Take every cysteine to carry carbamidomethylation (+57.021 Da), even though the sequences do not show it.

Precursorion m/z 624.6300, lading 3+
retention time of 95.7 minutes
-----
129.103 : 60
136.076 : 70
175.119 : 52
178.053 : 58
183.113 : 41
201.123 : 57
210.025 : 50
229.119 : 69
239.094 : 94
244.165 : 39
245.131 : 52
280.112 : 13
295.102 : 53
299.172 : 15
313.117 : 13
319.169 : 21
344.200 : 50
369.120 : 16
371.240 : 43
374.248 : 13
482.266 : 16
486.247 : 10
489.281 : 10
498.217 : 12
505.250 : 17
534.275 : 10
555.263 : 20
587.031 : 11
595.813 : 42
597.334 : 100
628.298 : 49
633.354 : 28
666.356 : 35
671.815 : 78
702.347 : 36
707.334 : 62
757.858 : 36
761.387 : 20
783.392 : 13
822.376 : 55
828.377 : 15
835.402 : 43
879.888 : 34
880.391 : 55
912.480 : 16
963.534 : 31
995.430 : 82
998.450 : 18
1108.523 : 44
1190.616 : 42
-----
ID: LDETASFLCSDKWSGR
P(correct): 90%
Other possibilities: none close
Chemical formula: C80H122N22O28S
Backbone bonds with an ion: 13 of 15
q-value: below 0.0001
Protein: ATP-citrate synthase (acly-2, P90731)
Position in protein: 222-237
Protein's organism: Caenorhabditis elegans
Precursor neutral mass: 1870.868 Da
Assigned peaks:
-----
129.103 : 60 none
136.076 : 70 none
175.119 : 52 y1
178.053 : 58 none
183.113 : 41 none
201.123 : 57 a2
210.025 : 50 none
229.119 : 69 b2
239.094 : 94 none
244.165 : 39 none
245.131 : 52 none
280.112 : 13 none
295.102 : 53 none
299.172 : 15 none
313.117 : 13 none
319.169 : 21 y3
344.200 : 50 none
369.120 : 16 none
371.240 : 43 none
374.248 : 13 none
482.266 : 16 none
486.247 : 10 none
489.281 : 10 none
498.217 : 12 y8++
505.250 : 17 y4
534.275 : 10 none
555.263 : 20 none
587.031 : 11 none
595.813 : 42 none
597.334 : 100 none
628.298 : 49 y10++
633.354 : 28 y5
666.356 : 35 none
671.815 : 78 y11++
702.347 : 36 none
707.334 : 62 y12++
757.858 : 36 y13++
761.387 : 20 none
783.392 : 13 none
822.376 : 55 y14++
828.377 : 15 none
835.402 : 43 y7
879.888 : 34 y15++
880.391 : 55 y15++ isotope
912.480 : 16 none
963.534 : 31 none
995.430 : 82 y8
998.450 : 18 none
1108.523 : 44 y9
1190.616 : 42 none
-----

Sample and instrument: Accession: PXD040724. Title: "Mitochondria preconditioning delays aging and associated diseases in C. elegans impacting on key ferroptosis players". Species of origin: Caenorhabditis elegans. About 4000 worms per sample lysed with a TissueLyser II, in-solution tryptic digestion, micro-SPE clean-up, LC-MS/MS on a Q Exactive. Sample conditions: material: whole worms; extract: tryptic digest of worm lysate. Protein digestion was performed with trypsin. The peptides were measured on Q Exactive.